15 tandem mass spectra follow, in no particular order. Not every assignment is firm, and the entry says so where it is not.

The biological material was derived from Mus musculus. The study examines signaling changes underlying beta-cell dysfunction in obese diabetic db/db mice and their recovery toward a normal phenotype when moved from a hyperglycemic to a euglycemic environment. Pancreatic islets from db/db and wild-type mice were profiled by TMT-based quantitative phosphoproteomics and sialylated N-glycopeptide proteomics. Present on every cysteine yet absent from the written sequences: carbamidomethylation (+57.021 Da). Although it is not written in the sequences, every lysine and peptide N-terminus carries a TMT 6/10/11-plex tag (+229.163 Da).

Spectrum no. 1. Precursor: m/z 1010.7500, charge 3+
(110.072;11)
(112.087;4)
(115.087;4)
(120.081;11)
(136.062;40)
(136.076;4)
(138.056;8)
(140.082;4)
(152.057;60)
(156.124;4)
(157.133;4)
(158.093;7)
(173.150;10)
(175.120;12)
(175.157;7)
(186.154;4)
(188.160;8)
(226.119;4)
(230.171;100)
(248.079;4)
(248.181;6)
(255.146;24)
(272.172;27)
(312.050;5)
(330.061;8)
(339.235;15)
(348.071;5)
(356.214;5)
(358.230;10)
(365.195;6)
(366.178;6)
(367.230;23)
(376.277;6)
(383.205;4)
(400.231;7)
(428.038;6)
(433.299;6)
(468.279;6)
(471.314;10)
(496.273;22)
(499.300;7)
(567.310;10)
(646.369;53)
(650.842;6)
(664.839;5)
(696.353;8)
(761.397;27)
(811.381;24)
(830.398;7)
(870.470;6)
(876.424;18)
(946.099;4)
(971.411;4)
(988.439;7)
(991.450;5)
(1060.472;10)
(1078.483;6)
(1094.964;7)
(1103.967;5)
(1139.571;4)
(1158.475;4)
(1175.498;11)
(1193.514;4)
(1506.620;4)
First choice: HEAEDCKFS[+79.9663]DDS[+79.9663]DDDFVQPR
Confidence: almost certain
Elemental formula: C115[13C]8H184N30[15N]2O51P2S
Error: +2.9 ppm
Backbone bonds with an ion: 15 of 19
From protein: Transcription intermediary factor 1-alpha (Trim24, Q64127)
Position in protein: 1018-1037
Protein's organism: Mus musculus
Residues whose order the peaks leave open: F8-S12
Ions assigned:
m/z 230.171: whole tag
m/z 646.369: y5
m/z 272.172: y2
m/z 761.397: y6
m/z 811.381: b5
m/z 255.146: y2-NH3
m/z 367.230: b1
m/z 496.273: b2
m/z 876.424: y7
m/z 339.235: a1
m/z 175.120: y1
m/z 110.072: immonium H
m/z 120.081: immonium F
m/z 1175.498: y10-H3PO4
m/z 1060.472: y9-H3PO4
m/z 567.310: b3
m/z 696.353: b4
m/z 400.231: y3
m/z 158.093: y1-NH3
m/z 499.300: y4
m/z 830.398: b10-H3PO4^2
m/z 468.279: a2
m/z 664.839: b7^2
m/z 991.450: y8
m/z 112.087: immonium R-NH3
m/z 383.205: y3-NH3
m/z 971.411: b6
m/z 226.119: int QP

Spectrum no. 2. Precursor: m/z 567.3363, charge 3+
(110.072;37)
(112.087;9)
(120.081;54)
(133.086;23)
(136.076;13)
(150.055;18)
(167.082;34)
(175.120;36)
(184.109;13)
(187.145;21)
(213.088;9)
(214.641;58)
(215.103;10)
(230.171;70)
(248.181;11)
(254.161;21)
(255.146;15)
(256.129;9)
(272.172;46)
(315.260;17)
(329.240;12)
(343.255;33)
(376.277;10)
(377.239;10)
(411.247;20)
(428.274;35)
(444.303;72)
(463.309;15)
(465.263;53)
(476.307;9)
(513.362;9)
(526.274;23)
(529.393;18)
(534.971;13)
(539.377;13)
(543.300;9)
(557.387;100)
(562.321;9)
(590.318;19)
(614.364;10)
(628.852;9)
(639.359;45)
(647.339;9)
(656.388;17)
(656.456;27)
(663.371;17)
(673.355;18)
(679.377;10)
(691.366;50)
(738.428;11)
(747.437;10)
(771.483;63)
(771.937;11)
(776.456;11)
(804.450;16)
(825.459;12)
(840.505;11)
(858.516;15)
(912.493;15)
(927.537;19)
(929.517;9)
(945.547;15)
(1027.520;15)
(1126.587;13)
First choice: LTIVN[+0.9840]SSVLDRPR
Confidence: almost certain
Elemental formula: C71[13C]4H131N20[15N]O23
Error: +2.3 ppm
Backbone bonds with an ion: 12 of 12
From protein: Sortilin-related receptor (Sorl1, O88307)
Position in protein: 867-879
Protein's organism: Mus musculus
Residues whose order the peaks leave open: none
Ions assigned:
m/z 557.387: b3
m/z 444.303: b2
m/z 230.171: whole tag
m/z 771.483: b5
m/z 214.641: y3^2
m/z 465.263: y8^2
m/z 272.172: y2
m/z 639.359: y5-NH3
m/z 175.120: y1
m/z 428.274: y3
m/z 343.255: b1
m/z 656.456: b4
m/z 526.274: y4-NH3
m/z 254.161: y2-H2O
m/z 411.247: y3-NH3
m/z 927.537: b7-H2O
m/z 529.393: a3
m/z 315.260: a1
m/z 656.388: y5
m/z 1027.520: y9-NH3
m/z 858.516: b6
m/z 255.146: y2-NH3
m/z 912.493: y8-NH3
m/z 945.547: b7
m/z 1126.587: y10-NH3
m/z 539.377: b3-H2O
m/z 825.459: y7-NH3
m/z 840.505: b6-H2O
m/z 738.428: y6-NH3
m/z 679.377: y12^2
m/z 215.103: int VN[+0.9840]
m/z 929.517: y8
m/z 112.087: immonium R-NH3
m/z 628.852: y11^2
m/z 543.300: y4

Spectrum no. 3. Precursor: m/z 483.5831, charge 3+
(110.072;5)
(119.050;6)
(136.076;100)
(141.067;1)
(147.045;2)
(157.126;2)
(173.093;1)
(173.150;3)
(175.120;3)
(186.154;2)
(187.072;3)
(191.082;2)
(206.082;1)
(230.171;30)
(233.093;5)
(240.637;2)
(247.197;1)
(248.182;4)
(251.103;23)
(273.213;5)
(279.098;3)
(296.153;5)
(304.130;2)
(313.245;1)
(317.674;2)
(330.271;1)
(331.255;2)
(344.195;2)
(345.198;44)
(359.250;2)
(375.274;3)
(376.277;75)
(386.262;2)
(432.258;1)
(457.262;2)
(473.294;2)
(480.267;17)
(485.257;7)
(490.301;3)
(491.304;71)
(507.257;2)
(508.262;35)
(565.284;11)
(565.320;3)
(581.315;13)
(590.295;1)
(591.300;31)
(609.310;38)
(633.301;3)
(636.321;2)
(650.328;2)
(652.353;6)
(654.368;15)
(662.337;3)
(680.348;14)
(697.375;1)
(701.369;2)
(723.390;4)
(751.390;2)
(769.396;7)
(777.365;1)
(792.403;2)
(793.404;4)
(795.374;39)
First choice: N[+0.9840]YTADYDK
Confidence: almost certain
Elemental formula: C59[13C]8H99N11[15N]2O22
Error: +2.6 ppm
Backbone bonds with an ion: 7 of 7
Residues whose order the peaks leave open: none
Ions assigned:
m/z 136.076: immonium Y
m/z 376.277: y1
m/z 491.304: y2
m/z 345.198: b1
m/z 795.374: b5
m/z 609.310: b3
m/z 508.262: b2
m/z 591.300: b3-H2O
m/z 230.171: whole tag
m/z 251.103: int DY-CO
m/z 480.267: a2
m/z 654.368: y3
m/z 680.348: b4
m/z 581.315: a3
m/z 769.396: y4
m/z 652.353: a4
m/z 187.072: int AD
m/z 279.098: int DY
m/z 662.337: b4-H2O
m/z 473.294: y2-H2O
m/z 359.250: y1-NH3
m/z 751.390: y4-H2O
m/z 777.365: b5-H2O
m/z 173.093: int TA

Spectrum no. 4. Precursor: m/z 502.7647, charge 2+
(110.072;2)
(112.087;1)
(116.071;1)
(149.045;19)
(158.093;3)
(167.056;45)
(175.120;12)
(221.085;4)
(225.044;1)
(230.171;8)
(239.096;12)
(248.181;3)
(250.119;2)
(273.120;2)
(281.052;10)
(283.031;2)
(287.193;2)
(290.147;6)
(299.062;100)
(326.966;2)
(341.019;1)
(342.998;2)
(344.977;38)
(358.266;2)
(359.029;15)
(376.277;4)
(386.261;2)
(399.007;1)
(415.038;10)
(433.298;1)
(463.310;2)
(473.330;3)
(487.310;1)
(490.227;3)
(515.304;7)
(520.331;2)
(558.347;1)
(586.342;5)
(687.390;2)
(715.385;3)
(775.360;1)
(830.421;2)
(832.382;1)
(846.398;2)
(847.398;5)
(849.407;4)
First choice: no reliable match

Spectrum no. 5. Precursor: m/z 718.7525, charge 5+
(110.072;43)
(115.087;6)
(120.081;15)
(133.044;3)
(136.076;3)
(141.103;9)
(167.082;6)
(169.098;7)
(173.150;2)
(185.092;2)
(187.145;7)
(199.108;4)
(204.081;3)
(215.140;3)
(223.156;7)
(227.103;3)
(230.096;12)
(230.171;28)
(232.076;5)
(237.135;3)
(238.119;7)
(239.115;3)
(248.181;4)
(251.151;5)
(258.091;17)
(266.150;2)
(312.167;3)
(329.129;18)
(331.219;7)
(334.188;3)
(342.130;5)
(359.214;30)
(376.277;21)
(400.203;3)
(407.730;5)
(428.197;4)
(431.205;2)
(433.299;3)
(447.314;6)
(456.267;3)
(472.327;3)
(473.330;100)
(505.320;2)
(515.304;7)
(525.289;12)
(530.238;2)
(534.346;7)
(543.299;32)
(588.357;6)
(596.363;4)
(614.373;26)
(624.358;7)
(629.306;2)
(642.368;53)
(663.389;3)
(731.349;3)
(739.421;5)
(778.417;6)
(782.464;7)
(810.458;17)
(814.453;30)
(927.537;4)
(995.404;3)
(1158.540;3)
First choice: no peptide assigned

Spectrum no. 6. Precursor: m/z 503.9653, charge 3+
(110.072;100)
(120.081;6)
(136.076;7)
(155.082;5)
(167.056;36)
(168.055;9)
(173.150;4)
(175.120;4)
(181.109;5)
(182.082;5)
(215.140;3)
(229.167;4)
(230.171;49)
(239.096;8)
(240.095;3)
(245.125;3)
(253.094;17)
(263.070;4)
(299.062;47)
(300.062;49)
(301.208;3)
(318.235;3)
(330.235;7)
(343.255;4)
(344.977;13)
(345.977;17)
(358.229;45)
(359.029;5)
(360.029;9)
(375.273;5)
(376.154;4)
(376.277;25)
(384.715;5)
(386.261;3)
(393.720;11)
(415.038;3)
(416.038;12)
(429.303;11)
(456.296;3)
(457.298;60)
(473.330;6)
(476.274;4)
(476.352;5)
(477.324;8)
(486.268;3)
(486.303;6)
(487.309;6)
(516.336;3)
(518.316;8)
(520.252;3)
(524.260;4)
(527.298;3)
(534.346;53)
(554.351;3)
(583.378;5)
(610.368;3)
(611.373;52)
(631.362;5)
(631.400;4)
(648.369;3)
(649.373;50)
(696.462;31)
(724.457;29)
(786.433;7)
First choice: QVPGLHN[+0.9840]GTK
Confidence: almost certain
Elemental formula: C61[13C]8H114N16[15N]2O19
Error: +1.6 ppm
Backbone bonds with an ion: 9 of 9
From protein: Protein kinase C-binding protein NELL2 (Nell2, Q61220)
Position in protein: 50-59
Protein's organism: Mus musculus
Residues whose order the peaks leave open: none
Ions assigned:
m/z 110.072: immonium H
m/z 457.298: b2
m/z 534.346: y3
m/z 611.373: b4
m/z 649.373: y4
m/z 230.171: whole tag
m/z 358.229: b1
m/z 696.462: a5
m/z 724.457: b5
m/z 376.277: y1
m/z 253.094: int HN[+0.9840]
m/z 429.303: a2
m/z 393.720: y5^2
m/z 477.324: y2
m/z 330.235: a1
m/z 786.433: y5
m/z 583.378: a4
m/z 631.362: y4-H2O
m/z 384.715: y5-H2O^2
m/z 155.082: int PG
m/z 527.298: y8^2
m/z 516.336: y3-H2O
m/z 520.252: int PGLHN[+0.9840]
m/z 554.351: b3

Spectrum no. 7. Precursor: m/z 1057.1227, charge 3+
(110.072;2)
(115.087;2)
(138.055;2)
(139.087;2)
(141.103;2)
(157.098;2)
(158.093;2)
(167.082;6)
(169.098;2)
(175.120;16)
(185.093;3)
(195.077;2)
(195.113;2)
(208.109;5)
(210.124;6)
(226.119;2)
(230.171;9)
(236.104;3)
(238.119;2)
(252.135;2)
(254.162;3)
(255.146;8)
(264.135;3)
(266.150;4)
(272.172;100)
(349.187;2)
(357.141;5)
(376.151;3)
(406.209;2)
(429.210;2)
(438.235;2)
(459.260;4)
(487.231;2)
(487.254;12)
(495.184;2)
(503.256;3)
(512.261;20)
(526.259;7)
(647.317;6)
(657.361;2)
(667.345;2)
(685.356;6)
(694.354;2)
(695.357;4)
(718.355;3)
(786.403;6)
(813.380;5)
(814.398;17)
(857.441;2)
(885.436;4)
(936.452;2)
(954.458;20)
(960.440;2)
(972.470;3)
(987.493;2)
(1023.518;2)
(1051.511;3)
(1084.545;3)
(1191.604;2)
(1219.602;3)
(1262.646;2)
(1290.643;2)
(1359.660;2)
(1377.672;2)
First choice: PCPTEAS[+79.9663]PPAASPSGDSS[+79.9663]PPATAPYDPR
Confidence: about even
Lower-ranked matches: PCPTEAS[+79.9663]PPAASPSGDS[+79.9663]SPPATAPYDPR, less likely; PCPTEAS[+79.9663]PPAASPS[+79.9663]GDSSPPATAPYDPR, less likely; PCPTEAS[+79.9663]PPAAS[+79.9663]PSGDSSPPATAPYDPR, less likely
From protein: Zinc finger CCCH domain-containing protein 4 (Zc3h4, Q6ZPZ3)
Position in protein: 1098-1125
Protein's organism: Mus musculus
Ions assigned for the leading candidate:
m/z 272.172: y2
m/z 954.458: b7-H3PO4
m/z 814.398: b5
m/z 175.120: y1
m/z 487.254: b2
m/z 230.171: whole tag
m/z 255.146: y2-NH3
m/z 685.356: b4
m/z 647.317: y5
m/z 786.403: a5
m/z 167.082: int SP-H2O
m/z 357.141: int PSGD
m/z 459.260: a2
m/z 885.436: b6
m/z 266.150: int PPA
m/z 185.093: int SP
m/z 1219.602: b10-H3PO4
m/z 1084.545: y10
m/z 1051.511: b8-H3PO4
m/z 718.355: y6
m/z 254.162: y2-H2O
m/z 376.151: int PYD
m/z 657.361: a4
m/z 667.345: b4-H2O
m/z 1290.643: b11-H3PO4
m/z 987.493: y9
m/z 169.098: int PA
m/z 158.093: y1-NH3
m/z 195.113: int PP
m/z 157.098: int SP-CO
m/z 438.235: int PPATA
m/z 1377.672: b12-H3PO4
m/z 857.441: a6
m/z 141.103: int PA-CO

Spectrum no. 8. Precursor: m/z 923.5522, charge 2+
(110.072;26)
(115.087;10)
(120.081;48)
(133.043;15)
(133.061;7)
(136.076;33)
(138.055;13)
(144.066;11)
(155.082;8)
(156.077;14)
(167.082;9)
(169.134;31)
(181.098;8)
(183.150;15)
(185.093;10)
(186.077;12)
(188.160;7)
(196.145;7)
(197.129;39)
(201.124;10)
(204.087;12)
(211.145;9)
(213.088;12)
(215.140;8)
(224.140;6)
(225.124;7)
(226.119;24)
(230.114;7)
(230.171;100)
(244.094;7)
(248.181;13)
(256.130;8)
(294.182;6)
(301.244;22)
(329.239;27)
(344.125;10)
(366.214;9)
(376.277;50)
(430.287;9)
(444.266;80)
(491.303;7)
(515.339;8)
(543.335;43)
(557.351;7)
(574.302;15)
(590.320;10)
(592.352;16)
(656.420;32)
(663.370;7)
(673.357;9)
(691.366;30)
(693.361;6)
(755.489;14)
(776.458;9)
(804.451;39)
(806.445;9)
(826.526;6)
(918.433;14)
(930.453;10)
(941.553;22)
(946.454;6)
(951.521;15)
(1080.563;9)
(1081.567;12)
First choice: VDVIVAN[+0.9840]LTVTDK
Confidence: almost certain
Elemental formula: C77[13C]8H146N16[15N]2O26
Error: +1.8 ppm
Backbone bonds with an ion: 10 of 12
From protein: Cadherin-2 (Cdh2, P15116)
Position in protein: 396-408
Protein's organism: Mus musculus
Residues whose order the peaks leave open: L8-V10
Ions assigned:
m/z 230.171: whole tag
m/z 444.266: b2
m/z 376.277: y1
m/z 543.335: b3
m/z 656.420: b4
m/z 329.239: b1
m/z 301.244: a1
m/z 941.553: b7
m/z 592.352: y3
m/z 755.489: b5
m/z 515.339: a3
m/z 491.303: y2
m/z 826.526: b6

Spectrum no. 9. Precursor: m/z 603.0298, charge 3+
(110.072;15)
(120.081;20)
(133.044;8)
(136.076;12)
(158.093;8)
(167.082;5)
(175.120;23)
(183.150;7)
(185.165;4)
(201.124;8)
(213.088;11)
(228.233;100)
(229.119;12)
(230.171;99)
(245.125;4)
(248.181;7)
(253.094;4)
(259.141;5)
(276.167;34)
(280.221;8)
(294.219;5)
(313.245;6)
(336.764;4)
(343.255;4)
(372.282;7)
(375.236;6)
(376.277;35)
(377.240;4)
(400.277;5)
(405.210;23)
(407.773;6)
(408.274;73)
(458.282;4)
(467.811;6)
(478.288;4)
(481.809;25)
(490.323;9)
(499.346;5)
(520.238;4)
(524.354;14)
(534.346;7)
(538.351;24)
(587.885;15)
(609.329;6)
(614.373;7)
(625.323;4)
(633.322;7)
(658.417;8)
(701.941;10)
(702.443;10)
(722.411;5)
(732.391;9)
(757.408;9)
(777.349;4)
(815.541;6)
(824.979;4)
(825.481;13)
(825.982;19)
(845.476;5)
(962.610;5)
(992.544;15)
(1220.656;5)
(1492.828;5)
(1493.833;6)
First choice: KLDFIVLN[+0.9840]ETR
Confidence: almost certain
Elemental formula: C77[13C]8H141N17[15N]2O23
Error: +1.0 ppm
Backbone bonds with an ion: 9 of 10
From protein: Dipeptidyl peptidase 4 (Dpp4, P28843)
Position in protein: 507-517
Protein's organism: Mus musculus
Residues whose order the peaks leave open: L2-D3
Ions assigned:
m/z 230.171: whole tag
m/z 408.274: b3^2
m/z 276.167: y2
m/z 481.809: b4^2
m/z 538.351: b5^2
m/z 405.210: y3
m/z 175.120: y1
m/z 120.081: immonium F
m/z 992.544: y8
m/z 587.885: b6^2
m/z 702.443: b8^2+i
m/z 701.941: b8^2
m/z 732.391: y6
m/z 158.093: y1-NH3
m/z 633.322: y5
m/z 815.541: b3
m/z 1220.656: y10
m/z 845.476: y7
m/z 294.219: b1^2
m/z 962.610: b4
m/z 259.141: y2-NH3
m/z 520.238: y4

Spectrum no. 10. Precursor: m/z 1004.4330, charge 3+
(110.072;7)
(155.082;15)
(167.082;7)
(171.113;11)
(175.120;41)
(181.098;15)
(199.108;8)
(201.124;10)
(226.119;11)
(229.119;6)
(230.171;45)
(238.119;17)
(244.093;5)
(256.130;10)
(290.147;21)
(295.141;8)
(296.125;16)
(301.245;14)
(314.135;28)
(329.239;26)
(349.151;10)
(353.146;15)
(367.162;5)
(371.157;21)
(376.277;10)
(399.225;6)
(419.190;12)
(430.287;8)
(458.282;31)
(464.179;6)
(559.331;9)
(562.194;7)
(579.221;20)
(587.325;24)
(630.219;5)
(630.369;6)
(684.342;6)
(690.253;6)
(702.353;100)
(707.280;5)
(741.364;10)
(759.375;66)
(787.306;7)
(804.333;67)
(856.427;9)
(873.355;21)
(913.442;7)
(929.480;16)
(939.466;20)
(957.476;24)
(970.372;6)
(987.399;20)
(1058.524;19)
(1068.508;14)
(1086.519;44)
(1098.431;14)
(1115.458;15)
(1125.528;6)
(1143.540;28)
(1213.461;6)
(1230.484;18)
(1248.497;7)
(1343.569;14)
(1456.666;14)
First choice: no confident match

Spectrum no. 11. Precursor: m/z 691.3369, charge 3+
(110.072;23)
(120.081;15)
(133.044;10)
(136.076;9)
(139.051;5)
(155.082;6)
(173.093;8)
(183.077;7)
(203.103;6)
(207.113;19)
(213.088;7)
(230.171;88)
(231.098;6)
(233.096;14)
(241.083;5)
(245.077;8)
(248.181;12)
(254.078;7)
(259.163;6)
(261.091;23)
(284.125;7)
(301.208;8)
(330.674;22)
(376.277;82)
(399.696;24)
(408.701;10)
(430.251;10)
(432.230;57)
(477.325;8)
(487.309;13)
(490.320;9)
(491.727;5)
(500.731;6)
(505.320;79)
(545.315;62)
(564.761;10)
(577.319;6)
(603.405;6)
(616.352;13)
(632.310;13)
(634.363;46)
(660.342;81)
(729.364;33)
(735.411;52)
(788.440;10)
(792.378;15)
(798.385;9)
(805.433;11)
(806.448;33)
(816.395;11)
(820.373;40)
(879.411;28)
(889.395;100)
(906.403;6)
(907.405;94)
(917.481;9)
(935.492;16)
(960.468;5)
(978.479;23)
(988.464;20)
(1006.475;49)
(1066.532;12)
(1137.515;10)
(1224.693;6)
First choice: SDIN[+0.9840]CSVMEATEEK
Confidence: almost certain
Elemental formula: C79[13C]8H144N18[15N]2O33S2
Error: +1.6 ppm
Backbone bonds with an ion: 12 of 13
From protein: Dipeptidyl peptidase 1 (Ctsc, P97821)
Position in protein: 50-63
Protein's organism: Mus musculus
Residues whose order the peaks leave open: S1-D2
Ions assigned:
m/z 889.395: b6-H2O
m/z 907.405: b6
m/z 230.171: whole tag
m/z 376.277: y1
m/z 660.342: b4
m/z 505.320: y2
m/z 545.315: b3
m/z 432.230: b2
m/z 735.411: y4
m/z 1006.475: b7
m/z 634.363: y3
m/z 820.373: b5
m/z 806.448: y5
m/z 879.411: a6
m/z 261.091: int ME
m/z 978.479: a7
m/z 988.464: b7-H2O
m/z 935.492: y6
m/z 792.378: a5
m/z 233.096: int ME-CO
m/z 487.309: y2-H2O
m/z 616.352: y3-H2O
m/z 1066.532: y7
m/z 1137.515: b8
m/z 133.044: immonium C(cam)
m/z 788.440: y5-H2O
m/z 917.481: y6-H2O
m/z 173.093: int AT
m/z 213.088: int TE-H2O
m/z 155.082: int AT-H2O
m/z 203.103: int TE-CO
m/z 231.098: int TE

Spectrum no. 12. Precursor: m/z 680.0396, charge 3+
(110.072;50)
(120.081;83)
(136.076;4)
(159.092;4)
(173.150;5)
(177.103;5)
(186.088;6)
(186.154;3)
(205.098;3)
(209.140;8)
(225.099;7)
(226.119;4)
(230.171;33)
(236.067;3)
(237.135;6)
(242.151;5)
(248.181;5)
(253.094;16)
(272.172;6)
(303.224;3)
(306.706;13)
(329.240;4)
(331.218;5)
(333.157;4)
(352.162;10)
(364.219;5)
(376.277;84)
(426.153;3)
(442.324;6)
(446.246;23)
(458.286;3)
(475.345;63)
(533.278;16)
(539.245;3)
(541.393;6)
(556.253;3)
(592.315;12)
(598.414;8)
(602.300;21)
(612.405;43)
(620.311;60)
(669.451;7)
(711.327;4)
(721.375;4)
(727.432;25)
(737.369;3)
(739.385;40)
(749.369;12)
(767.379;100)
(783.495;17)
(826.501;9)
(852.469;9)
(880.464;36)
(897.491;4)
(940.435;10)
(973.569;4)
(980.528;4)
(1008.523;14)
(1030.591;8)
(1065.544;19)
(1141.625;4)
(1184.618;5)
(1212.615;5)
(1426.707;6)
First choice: TN[+0.9840]SSFIQGFVDHVK
Confidence: almost certain
Elemental formula: C87[13C]8H146N20[15N]2O27
Error: +1.6 ppm
Backbone bonds with an ion: 13 of 13
From protein: Prosaposin (Psap, Q61207)
Position in protein: 213-226
Protein's organism: Mus musculus
Residues whose order the peaks leave open: none
Ions assigned:
m/z 767.379: b5
m/z 376.277: y1
m/z 120.081: immonium F
m/z 475.345: y2
m/z 620.311: b4
m/z 110.072: immonium H
m/z 612.405: y3
m/z 739.385: a5
m/z 880.464: b6
m/z 230.171: whole tag
m/z 727.432: y4
m/z 446.246: b2
m/z 602.300: b4-H2O
m/z 1065.544: b8
m/z 253.094: int DH
m/z 533.278: b3
m/z 1008.523: b7
m/z 306.706: y3^2
m/z 592.315: a4
m/z 749.369: b5-H2O
m/z 352.162: int VDH
m/z 826.501: y5
m/z 852.469: a6
m/z 1030.591: y7
m/z 209.140: int HV-CO
m/z 225.099: int DH-CO
m/z 186.088: int QG
m/z 1426.707: b11
m/z 237.135: int HV
m/z 1212.615: b9
m/z 242.151: int IQ
m/z 331.218: b1
m/z 364.219: y4^2
m/z 177.103: int GF-CO
m/z 1184.618: a9
m/z 980.528: a7
m/z 1141.625: y8-NH3
m/z 333.157: int QGF
m/z 973.569: y6
m/z 303.224: a1
m/z 205.098: int GF

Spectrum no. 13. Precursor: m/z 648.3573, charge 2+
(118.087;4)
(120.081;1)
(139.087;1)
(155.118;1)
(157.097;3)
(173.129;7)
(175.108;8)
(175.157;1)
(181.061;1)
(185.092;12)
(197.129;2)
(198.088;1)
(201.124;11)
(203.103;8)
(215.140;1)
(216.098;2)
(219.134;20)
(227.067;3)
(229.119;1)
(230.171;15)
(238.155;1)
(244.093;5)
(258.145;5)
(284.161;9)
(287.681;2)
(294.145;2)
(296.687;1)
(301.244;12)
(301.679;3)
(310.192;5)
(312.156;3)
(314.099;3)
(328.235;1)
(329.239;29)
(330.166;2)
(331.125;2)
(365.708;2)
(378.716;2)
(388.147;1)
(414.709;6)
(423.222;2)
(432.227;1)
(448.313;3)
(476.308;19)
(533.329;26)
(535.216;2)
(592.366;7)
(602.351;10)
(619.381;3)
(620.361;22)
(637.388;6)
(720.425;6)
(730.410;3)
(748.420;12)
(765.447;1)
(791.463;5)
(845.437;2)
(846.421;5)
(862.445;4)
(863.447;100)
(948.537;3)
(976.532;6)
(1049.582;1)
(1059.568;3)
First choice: unknown

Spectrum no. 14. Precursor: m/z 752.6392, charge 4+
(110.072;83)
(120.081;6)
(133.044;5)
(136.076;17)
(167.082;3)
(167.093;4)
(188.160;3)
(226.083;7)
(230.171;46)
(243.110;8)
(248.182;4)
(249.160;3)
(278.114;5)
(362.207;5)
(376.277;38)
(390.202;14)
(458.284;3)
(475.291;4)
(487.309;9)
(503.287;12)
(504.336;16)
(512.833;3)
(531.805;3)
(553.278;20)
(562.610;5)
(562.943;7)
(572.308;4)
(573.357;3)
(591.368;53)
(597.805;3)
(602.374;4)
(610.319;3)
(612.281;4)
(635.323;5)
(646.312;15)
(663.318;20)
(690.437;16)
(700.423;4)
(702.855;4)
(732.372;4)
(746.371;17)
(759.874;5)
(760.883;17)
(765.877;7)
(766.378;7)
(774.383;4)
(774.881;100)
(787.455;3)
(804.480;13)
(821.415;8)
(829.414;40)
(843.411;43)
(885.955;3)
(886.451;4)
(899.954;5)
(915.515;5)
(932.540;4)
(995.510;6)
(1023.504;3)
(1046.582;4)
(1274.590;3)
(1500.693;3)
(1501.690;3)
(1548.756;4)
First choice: CICPPYRN[+0.9840]ISGHIYNQNVSQK
Confidence: highly likely
Elemental formula: C125[13C]8H209N35[15N]2O38S2
Error: +2.2 ppm
Backbone bonds with an ion: 16 of 20
From protein: Proton-transporting V-type ATPase complex assembly regulator TMEM9 (Tmem9, Q9CR23)
Position in protein: 31-51
Protein's organism: Mus musculus
Residues whose order the peaks leave open: P4-N8
Ions assigned:
m/z 774.881: b11^2
m/z 110.072: immonium H
m/z 591.368: y3
m/z 230.171: whole tag
m/z 843.411: b12^2
m/z 376.277: y1
m/z 663.318: b3
m/z 746.371: b10^2
m/z 136.076: immonium Y
m/z 690.437: y4
m/z 504.336: y2
m/z 646.312: b8^2
m/z 390.202: b1
m/z 804.480: y5
m/z 503.287: b2
m/z 487.309: y2-NH3
m/z 243.110: int NQ
m/z 562.943: b12^3+i
m/z 766.378: b11-H2O^2+i
m/z 765.877: b11-H2O^2
m/z 562.610: b12^3
m/z 362.207: a1
m/z 899.954: b13^2
m/z 278.114: int YN
m/z 635.323: a3
m/z 133.044: immonium C(cam)
m/z 915.515: y6-NH3
m/z 1548.756: b11
m/z 732.372: int PYRN[+0.9840]IS
m/z 1046.582: y7
m/z 475.291: a2
m/z 702.855: b9^2
m/z 932.540: y6
m/z 1274.590: b8-NH3
m/z 573.357: y3-H2O
m/z 787.455: y5-NH3

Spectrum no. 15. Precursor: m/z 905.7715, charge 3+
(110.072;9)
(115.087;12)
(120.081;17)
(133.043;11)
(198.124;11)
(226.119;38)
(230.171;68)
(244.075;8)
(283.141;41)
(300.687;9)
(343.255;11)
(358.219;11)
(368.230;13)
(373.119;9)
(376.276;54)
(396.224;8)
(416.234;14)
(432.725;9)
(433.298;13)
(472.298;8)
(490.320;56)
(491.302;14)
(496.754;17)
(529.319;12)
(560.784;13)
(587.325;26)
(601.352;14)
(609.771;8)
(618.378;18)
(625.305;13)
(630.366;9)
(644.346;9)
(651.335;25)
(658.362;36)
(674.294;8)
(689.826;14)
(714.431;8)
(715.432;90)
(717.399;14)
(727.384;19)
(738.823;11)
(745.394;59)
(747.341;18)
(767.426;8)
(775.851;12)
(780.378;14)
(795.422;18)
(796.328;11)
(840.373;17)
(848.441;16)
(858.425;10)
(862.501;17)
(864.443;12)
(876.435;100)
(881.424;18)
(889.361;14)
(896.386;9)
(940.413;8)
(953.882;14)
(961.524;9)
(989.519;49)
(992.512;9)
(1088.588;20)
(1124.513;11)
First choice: IEN[+0.9840]GTMIVCTELNETECDK
Confidence: almost certain
Elemental formula: C106[13C]8H189N25[15N]2O42S3
Error: +2.7 ppm
Backbone bonds with an ion: 14 of 18
From protein: Group IIF secretory phospholipase A2 (Pla2g2f, Q9QZT4)
Position in protein: 90-108
Protein's organism: Mus musculus
Residues whose order the peaks leave open: C9-L12, N13-E14
Ions assigned:
m/z 876.435: b6
m/z 230.171: whole tag
m/z 745.394: b5
m/z 376.276: y1
m/z 989.519: b7
m/z 587.325: b3
m/z 651.335: y3
m/z 1088.588: b8
m/z 727.384: b5-H2O
m/z 881.424: y5
m/z 848.441: a6
m/z 717.399: a5
m/z 491.302: y2
m/z 780.378: y4
m/z 1124.513: y7
m/z 133.043: immonium C(cam)
m/z 343.255: b1
m/z 858.425: b6-H2O
m/z 961.524: a7
m/z 644.346: b4
m/z 472.298: b2